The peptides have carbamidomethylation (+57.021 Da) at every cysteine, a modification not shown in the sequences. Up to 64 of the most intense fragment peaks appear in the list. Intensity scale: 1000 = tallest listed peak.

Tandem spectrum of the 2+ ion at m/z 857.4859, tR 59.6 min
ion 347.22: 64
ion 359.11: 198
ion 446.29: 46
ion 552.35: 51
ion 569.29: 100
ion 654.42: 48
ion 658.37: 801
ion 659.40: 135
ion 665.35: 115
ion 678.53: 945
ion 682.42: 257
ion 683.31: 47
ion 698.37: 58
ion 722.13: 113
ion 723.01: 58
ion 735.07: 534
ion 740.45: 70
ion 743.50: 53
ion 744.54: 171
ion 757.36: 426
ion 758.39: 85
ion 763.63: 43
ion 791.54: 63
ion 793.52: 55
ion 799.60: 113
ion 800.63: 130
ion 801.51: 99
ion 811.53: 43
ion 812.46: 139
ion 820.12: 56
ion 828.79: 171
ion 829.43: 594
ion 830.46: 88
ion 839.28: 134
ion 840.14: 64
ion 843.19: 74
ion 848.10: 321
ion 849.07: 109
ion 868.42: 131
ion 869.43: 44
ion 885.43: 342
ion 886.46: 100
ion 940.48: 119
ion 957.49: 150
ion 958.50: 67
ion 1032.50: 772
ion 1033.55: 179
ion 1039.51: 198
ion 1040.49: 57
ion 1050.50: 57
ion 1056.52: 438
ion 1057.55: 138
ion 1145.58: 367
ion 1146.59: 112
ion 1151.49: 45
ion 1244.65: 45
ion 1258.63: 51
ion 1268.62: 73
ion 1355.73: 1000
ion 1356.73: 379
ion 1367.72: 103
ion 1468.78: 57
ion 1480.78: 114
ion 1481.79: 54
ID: MNLPILFQVPDVLSK (confidence 0.99)
PTMs: none
Calculated monoisotopic mass: 1712.9535 Da
Backbone bonds with an ion: 11 of 14
Neutral mass: 1712.957 Da
Cleavage: one end was not made by the enzyme
Stretches of unproven order: M1-N2, P10-D11, S14-K15
Peaks accounted for: [(347.22, "y3+"), (359.11, "b3+"), (446.29, "y4+"), (552.35, "b5-NH3+"), (569.29, "b5+"), (654.42, "a6+"), (658.37, "y6+"), (659.40, "y6+ 13C"), (665.35, "b6-NH3+"), (678.53, "y12++"), (682.42, "b6+"), (683.31, "b6+ 13C"), (735.07, "y13++"), (740.45, "y7-NH3+"), (757.36, "y7+"), (758.39, "y7+ 13C"), (811.53, "b7-H2O+"), (812.46, "b7-NH3+"), (829.43, "b7+"), (830.46, "b7+ 13C"), (848.10, "p-H2O++"), (868.42, "y8-NH3+"), (869.43, "y8-NH3+ 13C"), (885.43, "y8+"), (886.46, "y8+ 13C"), (940.48, "b8-NH3+"), (957.49, "b8+"), (958.50, "b8+ 13C"), (1032.50, "y9+"), (1033.55, "y9+ 13C"), (1039.51, "b9-NH3+"), (1040.49, "b9-NH3+ 13C"), (1056.52, "b9+"), (1057.55, "b9+ 13C"), (1145.58, "y10+"), (1146.59, "y10+ 13C"), (1258.63, "y11+"), (1268.62, "b11+"), (1355.73, "y12+"), (1356.73, "y12+ 13C"), (1367.72, "b12+"), (1468.78, "y13+"), (1480.78, "b13+"), (1481.79, "b13+ 13C")]

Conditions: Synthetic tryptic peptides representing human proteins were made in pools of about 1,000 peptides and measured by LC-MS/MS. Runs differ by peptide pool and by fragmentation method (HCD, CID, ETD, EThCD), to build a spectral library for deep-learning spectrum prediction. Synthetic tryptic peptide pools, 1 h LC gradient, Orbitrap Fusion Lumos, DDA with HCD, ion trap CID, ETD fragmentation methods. Sample conditions: run type: standard; material: synthetic tryptic peptide pool. Fragmentation by CID. Fragment tolerance: 0.5 m/z. These are synthetic peptides, not a digest.